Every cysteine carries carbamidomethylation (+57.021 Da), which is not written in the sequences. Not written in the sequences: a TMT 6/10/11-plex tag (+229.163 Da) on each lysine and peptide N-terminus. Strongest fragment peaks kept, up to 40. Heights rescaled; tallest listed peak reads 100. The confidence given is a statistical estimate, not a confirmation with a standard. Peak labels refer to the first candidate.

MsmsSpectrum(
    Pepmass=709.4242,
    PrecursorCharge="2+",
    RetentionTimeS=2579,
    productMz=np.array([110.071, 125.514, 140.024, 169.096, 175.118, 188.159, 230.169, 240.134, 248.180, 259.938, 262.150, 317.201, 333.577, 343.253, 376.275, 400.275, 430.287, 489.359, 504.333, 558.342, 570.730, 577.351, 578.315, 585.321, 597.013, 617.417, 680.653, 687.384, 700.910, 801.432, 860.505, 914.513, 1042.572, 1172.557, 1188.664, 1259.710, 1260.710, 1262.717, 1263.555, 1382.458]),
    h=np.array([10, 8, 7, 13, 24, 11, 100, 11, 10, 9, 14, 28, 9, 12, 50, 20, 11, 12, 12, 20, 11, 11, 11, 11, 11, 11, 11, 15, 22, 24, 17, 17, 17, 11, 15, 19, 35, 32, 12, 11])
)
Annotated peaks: 376.275 = y1 +K; 504.333 = y2 +Q; 617.417 = y3 +L; 860.505 = y5 +EN; 317.201 = b1 +S; 430.287 = b2 +L; 558.342 = b3 +Q; 687.384 = b4 +E; 801.432 = b5 +N; 914.513 = b6 +L; 1042.572 = b7 +Q; 700.910 = p-NH3^2; 230.169 = cleaved tag
Interpretation: SLQENLQK, probability 99%
PTMs: only the fixed ones
Chemical formula: C56[13C]8H110N14[15N]2O19
Calculated mass: 1416.8342 Da
Error: -0.3 ppm
Explained intensity: 48%
Backbone bonds with an ion: 7 of 7
Species: Felis catus
Measured neutral mass: 1416.834 Da
Residues whose order the peaks leave open: none

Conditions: The specimen is from Felis catus. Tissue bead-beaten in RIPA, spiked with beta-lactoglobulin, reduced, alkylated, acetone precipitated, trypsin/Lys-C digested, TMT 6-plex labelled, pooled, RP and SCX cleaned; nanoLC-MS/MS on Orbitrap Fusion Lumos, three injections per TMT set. Conditions of this sample: material: kidney cortex. Proteins were digested with trypsin. For these measurements the instrument was Orbitrap Fusion Lumos.